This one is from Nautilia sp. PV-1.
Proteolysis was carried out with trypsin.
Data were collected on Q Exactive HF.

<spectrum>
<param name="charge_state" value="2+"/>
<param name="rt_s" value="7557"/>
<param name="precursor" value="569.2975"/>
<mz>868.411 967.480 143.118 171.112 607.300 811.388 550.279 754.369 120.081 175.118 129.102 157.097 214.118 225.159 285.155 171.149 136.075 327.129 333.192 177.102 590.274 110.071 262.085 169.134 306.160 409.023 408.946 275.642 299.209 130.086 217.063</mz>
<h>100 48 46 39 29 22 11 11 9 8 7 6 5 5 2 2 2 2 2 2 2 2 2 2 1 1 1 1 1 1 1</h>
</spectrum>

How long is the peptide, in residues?
Length: 11 residues.

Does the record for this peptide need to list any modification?
Modifications to report: none.

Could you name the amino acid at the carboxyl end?
Residue: arginine (R).

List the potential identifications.
AVVGGFGPFMR - confident, 99%

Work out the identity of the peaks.
immonium F (120.081), int(VG-CO) (129.102), a2 (143.118), int(VG) (157.097), b2 (171.112), y1 (175.118), int(VGG) (214.118), y2 (306.160), y4 (550.279), y5-NH3 (590.274), y5 (607.300), y6 (754.369), y7 (811.388), y8 (868.411), y9 (967.480)